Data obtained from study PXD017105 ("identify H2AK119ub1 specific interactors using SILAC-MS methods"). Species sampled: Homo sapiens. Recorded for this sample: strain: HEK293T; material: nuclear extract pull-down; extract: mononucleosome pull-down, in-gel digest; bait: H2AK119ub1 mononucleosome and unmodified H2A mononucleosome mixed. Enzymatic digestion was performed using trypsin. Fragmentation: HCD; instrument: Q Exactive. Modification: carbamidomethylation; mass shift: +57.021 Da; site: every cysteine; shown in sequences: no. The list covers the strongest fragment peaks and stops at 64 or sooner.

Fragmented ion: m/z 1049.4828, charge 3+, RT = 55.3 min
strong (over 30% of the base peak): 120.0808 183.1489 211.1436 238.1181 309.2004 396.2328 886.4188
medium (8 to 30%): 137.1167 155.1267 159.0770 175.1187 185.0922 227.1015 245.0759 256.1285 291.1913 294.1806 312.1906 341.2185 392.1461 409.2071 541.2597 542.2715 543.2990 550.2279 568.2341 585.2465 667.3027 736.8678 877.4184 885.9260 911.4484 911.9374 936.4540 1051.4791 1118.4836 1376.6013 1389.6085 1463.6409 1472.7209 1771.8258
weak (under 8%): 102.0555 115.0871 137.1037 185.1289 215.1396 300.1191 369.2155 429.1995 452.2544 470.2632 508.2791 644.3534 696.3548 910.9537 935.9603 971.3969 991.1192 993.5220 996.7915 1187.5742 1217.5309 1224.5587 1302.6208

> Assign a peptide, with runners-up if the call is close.
ASPITNDGEDEFVPSDGLDK[Label:13C(6)15N(2)]DEYTFSPGK[Label:13C(6)15N(2)]
Posterior probability: 99%

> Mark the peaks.
155.1267 (y1+); 309.2004 (y3+); 396.2328 (y4+); 543.2990 (y5+); 644.3534 (y6+); 936.4540 (y8+); 1051.4791 (y9+); 1187.5742 (y10+); 1302.6208 (y11+); 1472.7209 (y13+); 736.8678 (y13++); 1771.8258 (y16+); 886.4188 (y16++); 935.9603 (y17++); 1224.5587 (y22++); 1389.6085 (y25++); 996.7915 (y27+++); 159.0770 (b2+); 256.1285 (b3+); 369.2155 (b4+); 470.2632 (b5+); 137.1167 (y1-H2O+); 291.1913 (y3-H2O+); 877.4184 (y16-H2O++); 238.1181 (b3-H2O+); 452.2544 (b5-H2O+); 341.2185 (a4+); 183.1489 (int(PI-CO)); 185.0922 (int(SP)); 211.1436 (int(PI)); 215.1396 (int(IT)); 245.0759 (int(ED)); 294.1806 (int(PIT-H2O)); 300.1191 (int(PSD)); 312.1906 (int(PIT)); 392.1461 (int(DEF)); 541.2597 (int(PITND)); 585.2465 (int(PSDGLD)); 102.0555 (E immonium); 120.0808 (F immonium)